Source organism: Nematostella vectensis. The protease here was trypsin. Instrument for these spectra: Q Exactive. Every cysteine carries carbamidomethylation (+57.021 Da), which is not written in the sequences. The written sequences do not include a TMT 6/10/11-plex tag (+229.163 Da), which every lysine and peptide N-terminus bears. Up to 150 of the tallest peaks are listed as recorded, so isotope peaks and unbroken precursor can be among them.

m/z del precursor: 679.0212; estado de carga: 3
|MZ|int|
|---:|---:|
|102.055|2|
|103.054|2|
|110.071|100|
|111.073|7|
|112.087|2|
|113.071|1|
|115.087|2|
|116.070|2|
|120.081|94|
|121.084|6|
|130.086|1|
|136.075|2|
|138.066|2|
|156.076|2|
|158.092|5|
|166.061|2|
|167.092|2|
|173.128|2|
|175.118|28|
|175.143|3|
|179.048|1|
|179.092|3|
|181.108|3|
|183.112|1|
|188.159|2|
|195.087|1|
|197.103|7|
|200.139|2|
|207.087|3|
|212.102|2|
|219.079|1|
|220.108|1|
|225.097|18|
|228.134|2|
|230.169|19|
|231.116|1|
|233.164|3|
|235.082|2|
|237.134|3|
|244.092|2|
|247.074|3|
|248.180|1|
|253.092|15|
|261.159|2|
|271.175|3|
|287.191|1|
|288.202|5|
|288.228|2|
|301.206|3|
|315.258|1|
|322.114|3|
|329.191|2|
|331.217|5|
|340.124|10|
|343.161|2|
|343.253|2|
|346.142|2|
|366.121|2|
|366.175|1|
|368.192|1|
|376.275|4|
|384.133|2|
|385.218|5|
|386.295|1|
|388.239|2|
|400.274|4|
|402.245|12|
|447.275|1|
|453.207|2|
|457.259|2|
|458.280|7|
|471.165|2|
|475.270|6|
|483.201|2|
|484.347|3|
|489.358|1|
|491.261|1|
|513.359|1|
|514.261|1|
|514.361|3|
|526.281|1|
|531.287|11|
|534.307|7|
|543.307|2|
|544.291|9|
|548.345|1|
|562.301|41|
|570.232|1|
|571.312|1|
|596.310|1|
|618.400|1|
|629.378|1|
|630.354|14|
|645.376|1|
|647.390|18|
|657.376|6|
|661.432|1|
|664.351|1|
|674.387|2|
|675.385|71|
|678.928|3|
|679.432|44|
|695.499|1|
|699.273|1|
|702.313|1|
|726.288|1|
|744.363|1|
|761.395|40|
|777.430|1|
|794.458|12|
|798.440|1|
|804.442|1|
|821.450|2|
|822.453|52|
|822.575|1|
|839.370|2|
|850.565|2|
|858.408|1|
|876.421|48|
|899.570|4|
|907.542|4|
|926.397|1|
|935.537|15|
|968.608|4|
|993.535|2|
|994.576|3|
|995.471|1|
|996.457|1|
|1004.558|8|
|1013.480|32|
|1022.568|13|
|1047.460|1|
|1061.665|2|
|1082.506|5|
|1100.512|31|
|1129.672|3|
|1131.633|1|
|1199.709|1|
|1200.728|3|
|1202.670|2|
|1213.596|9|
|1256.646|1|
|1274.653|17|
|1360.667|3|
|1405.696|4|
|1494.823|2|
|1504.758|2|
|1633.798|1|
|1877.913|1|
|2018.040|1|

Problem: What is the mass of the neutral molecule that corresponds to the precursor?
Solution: Mass (neutral) 2034.042 Da, computed as (m/z − 1.00728) × 3.

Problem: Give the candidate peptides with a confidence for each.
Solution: TGSSLFLSHDMVENLR (very high)

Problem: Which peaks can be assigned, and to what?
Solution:
m/z 110.07: H immonium
m/z 120.08: F immonium
m/z 675.39: b5
m/z 822.45: b6
m/z 876.42: y7
m/z 562.30: b4
m/z 761.40: y6
m/z 1013.48: y8
m/z 1100.51: y9
m/z 175.12: y1
m/z 230.17: whole tag
m/z 225.10: SH internal
m/z 647.39: a5
m/z 1274.65: b10
m/z 253.09: HD internal
m/z 935.54: b7
m/z 630.35: y5
m/z 1022.57: b8
m/z 402.25: y3
m/z 794.46: a6
m/z 531.29: y4
m/z 340.12: SHD internal
m/z 1213.60: y10
m/z 544.29: b4-H2O
m/z 1004.56: b8-H2O
m/z 197.10: SH-CO internal
m/z 534.31: a4
m/z 111.07: H immonium M+1
m/z 657.38: b5-H2O
m/z 475.27: b3
m/z 121.08: F immonium M+1
m/z 158.09: y1-NH3
m/z 331.22: b1
m/z 385.22: y3-NH3
m/z 288.20: y2
m/z 1082.51: y9-H2O
m/z 907.54: a7
m/z 1405.70: b11
m/z 271.18: y2-NH3
m/z 322.11: SHD-H2O internal
m/z 233.16: LF-CO internal
m/z 247.07: DM internal
m/z 994.58: a8
m/z 1360.67: y11
m/z 207.09: SH-H2O internal
m/z 112.09: R-NH3 immonium
m/z 228.13: NL internal
m/z 471.17: SHDM internal
m/z 102.06: E immonium
m/z 483.20: HDMV internal
m/z 388.24: b2
m/z 261.16: LF internal
m/z 244.09: EN internal
m/z 346.14: DMV internal
m/z 453.21: LSHD internal
m/z 200.14: NL-CO internal
m/z 384.13: HDM internal
m/z 457.26: b3-H2O
m/z 1504.76: b12
m/z 343.16: VEN internal
m/z 447.28: a3
m/z 995.47: y8-H2O
m/z 804.44: b6-H2O
m/z 996.46: y8-NH3
m/z 858.41: y7-H2O
m/z 1633.80: b13
m/z 514.26: y4-NH3
m/z 219.08: DM-CO internal
m/z 1256.65: b10-H2O
m/z 571.31: b9-H2O²⁺
m/z 231.12: MV internal
m/z 744.36: y6-NH3

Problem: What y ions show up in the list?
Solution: y1, y2, y3, y4, y5, y6, y7, y8, y9, y10 and y11.

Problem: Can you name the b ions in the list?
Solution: b1, b2, b3, b4, b5, b6, b7, b8, b10, b11, b12 and b13.

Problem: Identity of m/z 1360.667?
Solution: That peak, m/z 1360.667, is y11: the last 11 residues (FLSHDMVENLR), charge 1+.